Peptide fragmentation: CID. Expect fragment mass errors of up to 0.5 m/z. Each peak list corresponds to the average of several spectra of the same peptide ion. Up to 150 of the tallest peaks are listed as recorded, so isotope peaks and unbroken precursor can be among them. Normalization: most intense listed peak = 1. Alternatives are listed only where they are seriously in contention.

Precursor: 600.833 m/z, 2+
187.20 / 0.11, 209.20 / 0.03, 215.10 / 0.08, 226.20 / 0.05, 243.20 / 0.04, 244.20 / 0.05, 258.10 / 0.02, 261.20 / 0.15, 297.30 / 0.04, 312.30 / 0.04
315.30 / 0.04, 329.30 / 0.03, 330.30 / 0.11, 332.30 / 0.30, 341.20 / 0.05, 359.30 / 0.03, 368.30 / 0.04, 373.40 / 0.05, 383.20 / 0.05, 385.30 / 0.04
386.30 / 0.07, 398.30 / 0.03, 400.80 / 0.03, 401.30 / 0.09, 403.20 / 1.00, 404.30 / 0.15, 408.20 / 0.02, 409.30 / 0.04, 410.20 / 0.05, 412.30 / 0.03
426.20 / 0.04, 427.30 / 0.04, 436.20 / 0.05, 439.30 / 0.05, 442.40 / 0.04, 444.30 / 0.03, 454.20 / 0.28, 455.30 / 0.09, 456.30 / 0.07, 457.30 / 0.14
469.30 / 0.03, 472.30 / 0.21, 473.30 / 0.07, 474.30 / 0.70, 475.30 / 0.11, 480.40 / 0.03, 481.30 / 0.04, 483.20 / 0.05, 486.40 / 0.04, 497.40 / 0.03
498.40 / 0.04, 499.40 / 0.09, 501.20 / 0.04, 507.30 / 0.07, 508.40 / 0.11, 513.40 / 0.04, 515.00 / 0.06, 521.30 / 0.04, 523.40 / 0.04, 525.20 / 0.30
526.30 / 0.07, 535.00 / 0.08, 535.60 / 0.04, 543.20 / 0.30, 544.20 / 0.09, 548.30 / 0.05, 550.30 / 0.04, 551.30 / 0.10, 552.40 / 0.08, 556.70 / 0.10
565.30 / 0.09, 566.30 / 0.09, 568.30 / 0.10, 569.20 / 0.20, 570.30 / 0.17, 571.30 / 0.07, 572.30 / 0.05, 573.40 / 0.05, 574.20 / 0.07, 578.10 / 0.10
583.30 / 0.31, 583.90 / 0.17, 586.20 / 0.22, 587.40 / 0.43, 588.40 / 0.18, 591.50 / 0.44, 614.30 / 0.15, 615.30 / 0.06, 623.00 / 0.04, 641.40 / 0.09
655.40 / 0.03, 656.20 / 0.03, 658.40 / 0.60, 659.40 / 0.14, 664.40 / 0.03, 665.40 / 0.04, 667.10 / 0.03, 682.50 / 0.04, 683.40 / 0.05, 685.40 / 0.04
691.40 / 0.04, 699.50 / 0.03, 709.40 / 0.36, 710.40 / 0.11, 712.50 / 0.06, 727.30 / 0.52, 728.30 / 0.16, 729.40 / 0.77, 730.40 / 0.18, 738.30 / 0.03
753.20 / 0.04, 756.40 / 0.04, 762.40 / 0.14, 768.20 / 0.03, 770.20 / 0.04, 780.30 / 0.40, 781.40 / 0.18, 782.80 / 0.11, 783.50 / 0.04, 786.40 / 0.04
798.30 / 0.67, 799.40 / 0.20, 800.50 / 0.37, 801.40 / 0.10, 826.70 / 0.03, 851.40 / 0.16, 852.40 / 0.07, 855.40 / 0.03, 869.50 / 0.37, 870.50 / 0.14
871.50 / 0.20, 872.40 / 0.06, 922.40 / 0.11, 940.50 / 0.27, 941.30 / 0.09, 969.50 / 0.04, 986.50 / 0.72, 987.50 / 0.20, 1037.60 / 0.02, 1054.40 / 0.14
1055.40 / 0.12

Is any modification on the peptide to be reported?
No, there is none to report.

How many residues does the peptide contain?
13 residues in total.

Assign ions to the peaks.
261.20 [y2 +NK], 332.30 [y3 +A], 403.20 [y4 +A], 474.30 [y5 +A], 587.40 [y6 +L], 658.40 [y7 +A], 729.40 [y8 +A], 800.50 [y9 +A], 871.50 [y10 +A], 986.50 [y11 +D], 215.10 [b2 +TL], 401.30 [b4 +DA], 472.30 [b5 +A], 543.20 [b6 +A], 614.30 [b7 +A], 727.30 [b8 +L], 798.30 [b9 +A], 869.50 [b10 +A], 940.50 [b11 +A], 641.40 [y7-NH3], 969.50 [y11-NH3], 383.20 [b4-H2O], 454.20 [b5-H2O], 525.20 [b6-H2O], 709.40 [b8-H2O], 851.40 [b10-H2O], 922.40 [b11-H2O], 1037.60 [b12-NH3], 187.20 [a2], 444.30 [a5], 591.50 [precursor-H2O^2], 404.30 [y4+i], 455.30 [b5-H2O+i], 473.30 [b5+i], 475.30 [y5+i], 526.30 [b6-H2O+i], 544.20 [b6+i], 588.40 [y6+i], 615.30 [b7+i], 659.40 [y7+i], 710.40 [b8-H2O+i], 728.30 [b8+i], 730.40 [y8+i], 799.40 [b9+i], 801.40 [y9+i], 852.40 [b10-H2O+i], 870.50 [b10+i], 872.40 [y10+i], 987.50 [y11+i]

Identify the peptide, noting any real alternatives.
TLDAAAALAAANK, probability 0.99

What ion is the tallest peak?
The peak at m/z 403.20 is y4: the last 4 residues (AANK), charge 1+.

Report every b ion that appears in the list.
b2, b4, b5, b6, b7, b8, b9, b10 and b11.

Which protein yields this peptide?
Glycine--tRNA ligase beta subunit (glyS, P00961), residues 572 to 584.

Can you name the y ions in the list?
y2, y3, y4, y5, y6, y7, y8, y9, y10 and y11.